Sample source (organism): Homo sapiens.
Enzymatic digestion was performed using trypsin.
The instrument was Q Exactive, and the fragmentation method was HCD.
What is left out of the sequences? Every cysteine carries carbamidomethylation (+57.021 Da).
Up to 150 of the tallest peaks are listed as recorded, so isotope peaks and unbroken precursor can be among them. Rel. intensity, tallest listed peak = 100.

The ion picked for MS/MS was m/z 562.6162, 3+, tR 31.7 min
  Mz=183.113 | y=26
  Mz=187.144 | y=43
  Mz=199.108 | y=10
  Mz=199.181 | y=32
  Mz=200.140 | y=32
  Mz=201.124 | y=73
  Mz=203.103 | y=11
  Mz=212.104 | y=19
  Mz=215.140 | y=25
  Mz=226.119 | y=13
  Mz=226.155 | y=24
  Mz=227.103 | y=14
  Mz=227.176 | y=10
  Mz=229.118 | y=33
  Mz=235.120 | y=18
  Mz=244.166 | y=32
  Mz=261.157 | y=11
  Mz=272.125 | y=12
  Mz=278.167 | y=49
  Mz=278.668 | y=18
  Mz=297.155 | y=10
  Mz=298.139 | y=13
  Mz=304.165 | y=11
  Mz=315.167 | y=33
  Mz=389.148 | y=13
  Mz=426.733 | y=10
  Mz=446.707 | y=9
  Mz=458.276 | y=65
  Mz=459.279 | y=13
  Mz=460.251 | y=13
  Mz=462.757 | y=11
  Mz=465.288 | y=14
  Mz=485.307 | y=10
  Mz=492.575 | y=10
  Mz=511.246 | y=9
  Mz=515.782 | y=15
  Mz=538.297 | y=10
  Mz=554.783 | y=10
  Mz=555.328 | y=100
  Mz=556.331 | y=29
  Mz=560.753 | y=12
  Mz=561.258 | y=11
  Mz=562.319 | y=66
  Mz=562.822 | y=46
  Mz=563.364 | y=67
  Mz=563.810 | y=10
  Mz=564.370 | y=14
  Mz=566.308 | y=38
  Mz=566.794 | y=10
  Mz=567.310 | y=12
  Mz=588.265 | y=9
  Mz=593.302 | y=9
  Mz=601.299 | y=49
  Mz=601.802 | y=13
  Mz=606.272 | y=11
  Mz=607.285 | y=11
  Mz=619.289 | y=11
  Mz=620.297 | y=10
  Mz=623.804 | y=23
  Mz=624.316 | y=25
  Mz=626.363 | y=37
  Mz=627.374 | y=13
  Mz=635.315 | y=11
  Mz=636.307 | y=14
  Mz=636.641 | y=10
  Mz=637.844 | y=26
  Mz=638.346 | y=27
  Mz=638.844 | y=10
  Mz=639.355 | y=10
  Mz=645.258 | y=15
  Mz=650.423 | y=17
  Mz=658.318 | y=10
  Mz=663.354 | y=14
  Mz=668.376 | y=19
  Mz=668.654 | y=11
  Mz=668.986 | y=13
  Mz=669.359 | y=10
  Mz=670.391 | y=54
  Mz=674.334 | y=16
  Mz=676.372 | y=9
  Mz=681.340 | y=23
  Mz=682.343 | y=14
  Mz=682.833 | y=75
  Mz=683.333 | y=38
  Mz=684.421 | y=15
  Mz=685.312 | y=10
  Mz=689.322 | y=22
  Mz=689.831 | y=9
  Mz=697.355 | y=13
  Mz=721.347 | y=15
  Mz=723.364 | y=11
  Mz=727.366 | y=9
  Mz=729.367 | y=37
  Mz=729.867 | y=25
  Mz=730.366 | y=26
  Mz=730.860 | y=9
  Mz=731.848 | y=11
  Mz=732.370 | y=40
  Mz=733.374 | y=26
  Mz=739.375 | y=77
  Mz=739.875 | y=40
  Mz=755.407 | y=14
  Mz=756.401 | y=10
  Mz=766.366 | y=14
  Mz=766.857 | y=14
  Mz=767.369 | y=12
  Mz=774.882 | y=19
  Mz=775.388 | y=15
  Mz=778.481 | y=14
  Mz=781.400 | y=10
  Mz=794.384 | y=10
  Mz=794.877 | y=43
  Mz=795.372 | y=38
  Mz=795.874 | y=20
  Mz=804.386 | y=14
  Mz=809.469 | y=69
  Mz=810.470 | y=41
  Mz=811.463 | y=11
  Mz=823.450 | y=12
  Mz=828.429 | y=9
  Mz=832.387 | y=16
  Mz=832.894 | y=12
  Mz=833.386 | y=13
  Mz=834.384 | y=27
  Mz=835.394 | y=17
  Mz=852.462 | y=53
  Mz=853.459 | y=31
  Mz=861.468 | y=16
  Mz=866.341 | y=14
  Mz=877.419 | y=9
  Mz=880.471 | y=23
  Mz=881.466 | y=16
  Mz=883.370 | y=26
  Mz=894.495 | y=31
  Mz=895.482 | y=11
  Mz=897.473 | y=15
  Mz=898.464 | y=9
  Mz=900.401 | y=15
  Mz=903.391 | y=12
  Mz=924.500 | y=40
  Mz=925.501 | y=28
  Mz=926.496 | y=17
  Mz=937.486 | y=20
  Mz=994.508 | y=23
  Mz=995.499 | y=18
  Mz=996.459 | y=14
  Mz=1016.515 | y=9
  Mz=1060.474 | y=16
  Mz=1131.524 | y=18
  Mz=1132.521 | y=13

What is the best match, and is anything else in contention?
- VECGPKYPEAPPSVR - 99%

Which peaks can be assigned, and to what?
201.12: a2+
229.12: b2+
278.17: y5++
278.67: y5++ 13C
298.14: int. PEA
389.15: b3+
426.73: y8++
458.28: y4+
459.28: y4+ 13C
538.30: y5-NH3+
555.33: y5+
556.33: y5+ 13C
606.27: b11-NH3++
626.36: y6+
729.37: y13++
729.87: y13++ 13C
730.37: y13++ 13C2
755.41: y7+
834.38: b7+
835.39: b7+ 13C
852.46: y8+
853.46: y8+ 13C
1060.47: b9+
1131.52: b10+
1132.52: b10+ 13C

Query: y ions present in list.
y4, y5, y6, y7, y8 and y13.

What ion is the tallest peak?
m/z 555.328: y5+, the last 5 residues (PPSVR), charge 1+.

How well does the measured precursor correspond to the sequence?
A theoretical m/z of 562.6154 puts the error at +1.5 ppm.